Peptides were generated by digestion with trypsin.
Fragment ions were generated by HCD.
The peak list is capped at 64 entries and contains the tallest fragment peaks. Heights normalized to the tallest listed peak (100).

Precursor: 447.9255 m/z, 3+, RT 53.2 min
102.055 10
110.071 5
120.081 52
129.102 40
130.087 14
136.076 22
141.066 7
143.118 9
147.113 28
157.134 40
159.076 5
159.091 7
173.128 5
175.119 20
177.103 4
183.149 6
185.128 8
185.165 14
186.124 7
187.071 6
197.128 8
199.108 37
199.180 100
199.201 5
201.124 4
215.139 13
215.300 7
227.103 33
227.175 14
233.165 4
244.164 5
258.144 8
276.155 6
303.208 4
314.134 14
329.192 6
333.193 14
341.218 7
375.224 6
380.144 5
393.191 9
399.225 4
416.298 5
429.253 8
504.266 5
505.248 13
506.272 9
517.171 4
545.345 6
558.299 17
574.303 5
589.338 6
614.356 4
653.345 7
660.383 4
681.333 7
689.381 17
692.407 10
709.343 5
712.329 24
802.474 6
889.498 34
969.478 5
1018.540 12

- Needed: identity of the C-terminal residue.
  Lysine (K).

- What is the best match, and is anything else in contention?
  LIPESIGKEVEK (prob. 0.99)

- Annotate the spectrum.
  - 102.055: immonium E
- 129.102: y1-H2O
- 130.087: y1-NH3
- 147.113: y1
- 199.180: a2
- 227.175: b2
- 258.144: y2-H2O
- 276.155: y2
- 314.134: int(PES)
- 375.224: y3
- 504.266: y4
- 558.299: y10++
- 614.356: y5-H2O
- 689.381: y6
- 802.474: y7
- 889.498: y8
- 1018.540: y9

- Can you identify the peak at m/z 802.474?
  m/z 802.474 is identified as y7, representing the last 7 residues (IGKEVEK), charge 1+.

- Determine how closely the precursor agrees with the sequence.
  Compared with the calculated m/z (447.9257), the error amounts to -0.3 ppm.

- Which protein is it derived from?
  Small ribosomal subunit protein eS1 (PANT1444_LOCUS15629, A0A7S0HQA3, Phaeocystis antarctica), residues 188 to 199.